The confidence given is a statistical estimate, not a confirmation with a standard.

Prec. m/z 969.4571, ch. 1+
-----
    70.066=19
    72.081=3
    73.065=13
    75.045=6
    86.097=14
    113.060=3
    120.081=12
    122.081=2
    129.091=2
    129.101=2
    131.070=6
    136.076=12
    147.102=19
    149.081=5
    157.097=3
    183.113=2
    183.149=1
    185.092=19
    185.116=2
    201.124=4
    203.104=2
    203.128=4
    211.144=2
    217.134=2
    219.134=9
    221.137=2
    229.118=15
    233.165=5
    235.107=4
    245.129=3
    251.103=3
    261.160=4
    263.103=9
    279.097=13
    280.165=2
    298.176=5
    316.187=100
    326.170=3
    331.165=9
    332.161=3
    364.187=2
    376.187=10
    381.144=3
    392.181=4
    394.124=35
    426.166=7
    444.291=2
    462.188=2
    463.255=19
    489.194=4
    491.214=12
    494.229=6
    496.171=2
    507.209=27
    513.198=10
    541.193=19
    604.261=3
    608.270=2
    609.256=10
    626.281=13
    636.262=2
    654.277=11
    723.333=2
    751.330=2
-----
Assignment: IDYDFPSL (prob. 0.99)
Chemical formula: C46H64N8O15
Precursor error: +0.7 ppm
Cleavages seen: 5 of 7
Residues the ladder does not order: I1-D2, S7-L8
Marked peaks:
- y(3), 316.187
- internal DYD, 394.124
- b(4), 507.209
- y(4), 463.255
- internal PS, 185.092
- imm(P), 70.066
- internal DYDF, 541.193
- b(2), 229.118
- imm(L/I), 86.097
- a(5), 626.281
- internal DY, 279.097
- imm(F), 120.081
- imm(Y), 136.076
- b(5), 654.277
- internal DF, 263.103
- y(2), 219.134
- internal YDF, 426.166
- y(3)-H2O, 298.176
- b(3), 392.181
- b(4)-H2O, 489.194
- a(2), 201.124
- internal DF-CO, 235.107
- internal DY-CO, 251.103
- internal PS-CO, 157.097
- internal FP, 245.129
- internal FPS, 332.161
- b(6), 751.330
- y(6)-H2O, 723.333
- internal FP-CO, 217.134
- a(3), 364.187
- b(5)-H2O, 636.262

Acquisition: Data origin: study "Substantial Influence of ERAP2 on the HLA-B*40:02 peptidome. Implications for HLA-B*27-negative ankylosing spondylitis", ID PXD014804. organism=Homo sapiens. Recorded for this sample: strain: HMy2.C1R transfected with HLA-B*40:02; material: B lymphoblastoid cells; extract: HLA class I-bound peptides (W6/32 immunoaffinity, acid elution). Data were acquired on peptides that had not been treated with a protease. Note that the data were acquired on Q Exactive with HCD fragmentation.